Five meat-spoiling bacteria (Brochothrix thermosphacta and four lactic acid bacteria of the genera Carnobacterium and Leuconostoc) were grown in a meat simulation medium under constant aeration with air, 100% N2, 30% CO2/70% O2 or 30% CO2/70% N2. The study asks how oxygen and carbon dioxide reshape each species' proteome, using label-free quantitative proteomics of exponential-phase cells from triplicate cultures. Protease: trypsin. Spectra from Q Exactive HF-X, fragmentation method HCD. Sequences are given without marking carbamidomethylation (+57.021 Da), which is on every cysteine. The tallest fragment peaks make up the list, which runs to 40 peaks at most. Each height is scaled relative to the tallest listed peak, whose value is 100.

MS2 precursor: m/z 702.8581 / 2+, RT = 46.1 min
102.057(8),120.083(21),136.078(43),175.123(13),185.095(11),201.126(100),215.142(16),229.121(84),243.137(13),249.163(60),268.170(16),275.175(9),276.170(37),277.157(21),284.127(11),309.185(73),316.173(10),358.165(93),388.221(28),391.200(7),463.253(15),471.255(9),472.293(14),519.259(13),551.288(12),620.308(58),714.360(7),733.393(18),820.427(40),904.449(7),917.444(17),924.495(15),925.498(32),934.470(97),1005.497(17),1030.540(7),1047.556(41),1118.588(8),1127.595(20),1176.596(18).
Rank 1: DLEINSITQDTR, very likely
Precursor error: +8.8 ppm
Matched intensity: 60%
Bonds covered: 10 of 11
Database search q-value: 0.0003
Source protein: UDP-N-acetylmuramoyl-L-alanyl-D-glutamate--2,6-diaminopimelate ligase (murE, A0AAW9JXV3)
Organism: Carnobacterium maltaromaticum
Assigned peaks:
y1 175.123
y2 276.170
y3 391.200
y4 519.259
y5 620.308
y6 733.393
y7 820.427
y8 934.470
y9 1047.556
y10 1176.596
b2 229.121
b3 358.165
b4 471.255
y8-17 917.444
a2 201.126
IT internal 215.142
LE internal 243.137
immonium E 102.057